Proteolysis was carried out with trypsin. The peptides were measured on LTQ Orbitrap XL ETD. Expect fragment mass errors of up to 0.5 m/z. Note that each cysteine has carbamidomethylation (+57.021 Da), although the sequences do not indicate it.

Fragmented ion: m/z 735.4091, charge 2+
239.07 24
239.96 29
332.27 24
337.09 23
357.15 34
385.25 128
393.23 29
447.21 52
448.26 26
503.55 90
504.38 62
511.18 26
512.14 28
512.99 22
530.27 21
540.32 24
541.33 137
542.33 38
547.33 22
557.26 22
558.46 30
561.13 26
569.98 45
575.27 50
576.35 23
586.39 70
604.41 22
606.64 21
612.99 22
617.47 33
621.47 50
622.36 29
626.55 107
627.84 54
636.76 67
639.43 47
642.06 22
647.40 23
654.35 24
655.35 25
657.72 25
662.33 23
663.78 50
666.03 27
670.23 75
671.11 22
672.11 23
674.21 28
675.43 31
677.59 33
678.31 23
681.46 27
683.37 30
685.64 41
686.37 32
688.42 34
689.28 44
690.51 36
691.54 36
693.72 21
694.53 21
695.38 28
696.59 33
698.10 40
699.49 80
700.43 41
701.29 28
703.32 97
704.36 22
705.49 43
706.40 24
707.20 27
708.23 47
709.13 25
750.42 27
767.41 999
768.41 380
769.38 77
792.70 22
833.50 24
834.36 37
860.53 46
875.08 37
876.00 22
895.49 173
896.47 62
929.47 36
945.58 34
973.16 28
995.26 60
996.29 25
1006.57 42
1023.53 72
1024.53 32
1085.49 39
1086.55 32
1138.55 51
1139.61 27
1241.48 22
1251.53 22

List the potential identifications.
AFLDQKPEGVPLR, very high, 99%

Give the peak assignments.
y3 385.25
y5 541.33
y7 767.41
y8 895.49
y9 1023.53
y10 1138.55
y11 2+ 626.55
b4 447.21
b5 575.27
b6 703.32
b8 929.47
b10 1085.49
y7-NH3 750.42
y9-NH3 1006.57
y9-H2O 2+ 503.55
b5-H2O 557.26
b6-NH3 686.37
a5 547.33
y5 13C 542.33
b5 13C 576.35
b6 13C 704.36
y7 13C 768.41
y8 13C 896.47
y9 13C 1024.53
b10 13C 1086.55
y10 13C 1139.61